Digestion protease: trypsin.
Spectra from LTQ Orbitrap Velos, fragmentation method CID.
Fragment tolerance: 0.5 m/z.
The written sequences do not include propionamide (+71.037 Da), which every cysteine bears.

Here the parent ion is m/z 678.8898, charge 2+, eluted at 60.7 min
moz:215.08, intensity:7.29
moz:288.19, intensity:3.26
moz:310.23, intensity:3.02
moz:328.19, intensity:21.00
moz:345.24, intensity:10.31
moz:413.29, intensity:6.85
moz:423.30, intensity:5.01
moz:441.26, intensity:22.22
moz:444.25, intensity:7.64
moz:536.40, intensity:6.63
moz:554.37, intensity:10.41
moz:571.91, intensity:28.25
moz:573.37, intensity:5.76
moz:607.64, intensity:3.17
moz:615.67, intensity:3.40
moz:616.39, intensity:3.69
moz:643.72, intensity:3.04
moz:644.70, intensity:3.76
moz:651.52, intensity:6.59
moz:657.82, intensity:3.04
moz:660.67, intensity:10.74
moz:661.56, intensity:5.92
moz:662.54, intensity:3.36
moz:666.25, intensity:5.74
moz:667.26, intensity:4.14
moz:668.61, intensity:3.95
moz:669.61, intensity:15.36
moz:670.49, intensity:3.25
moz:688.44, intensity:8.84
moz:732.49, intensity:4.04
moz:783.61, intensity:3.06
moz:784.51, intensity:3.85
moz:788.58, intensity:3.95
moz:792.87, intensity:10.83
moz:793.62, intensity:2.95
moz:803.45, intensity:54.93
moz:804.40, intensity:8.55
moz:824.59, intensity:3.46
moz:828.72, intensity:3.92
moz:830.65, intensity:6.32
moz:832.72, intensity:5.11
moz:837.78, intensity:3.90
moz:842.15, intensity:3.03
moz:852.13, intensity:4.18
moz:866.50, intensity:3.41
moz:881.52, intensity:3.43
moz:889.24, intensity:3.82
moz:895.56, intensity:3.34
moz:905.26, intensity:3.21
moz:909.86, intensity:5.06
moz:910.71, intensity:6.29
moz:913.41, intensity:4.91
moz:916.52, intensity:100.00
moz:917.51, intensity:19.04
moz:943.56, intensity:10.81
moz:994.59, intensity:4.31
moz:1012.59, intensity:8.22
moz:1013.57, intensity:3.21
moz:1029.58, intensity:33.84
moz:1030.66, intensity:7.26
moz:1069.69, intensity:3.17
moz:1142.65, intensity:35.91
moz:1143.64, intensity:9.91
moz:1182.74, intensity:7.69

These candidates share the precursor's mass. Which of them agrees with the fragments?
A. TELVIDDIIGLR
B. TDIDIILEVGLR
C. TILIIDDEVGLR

Option C: TILIIDDEVGLR.

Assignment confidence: 0.99
Fragment assignments: 288.19 [y2]; 345.24 [y3]; 444.25 [y4]; 573.37 [y5]; 688.44 [y6]; 803.45 [y7]; 916.52 [y8]; 1029.58 [y9]; 1142.65 [y10]; 571.91 [y10^2+]; 215.08 [b2]; 441.26 [b4]; 554.37 [b5]; 784.51 [b7]; 913.41 [b8]; 1012.59 [b9]; 1069.69 [b10]; 1182.74 [b11]; 310.23 [b3-18]; 423.30 [b4-18]; 536.40 [b5-18]; 651.52 [b6-18]; 895.56 [b8-18]; 994.59 [b9-18]; 413.29 [a4]; 328.19 [b3 or y3-17]; 804.40 [y7 isotope]; 917.51 [y8 isotope]; 1013.57 [b9 isotope]; 1030.66 [y9 isotope]; 1143.64 [y10 isotope]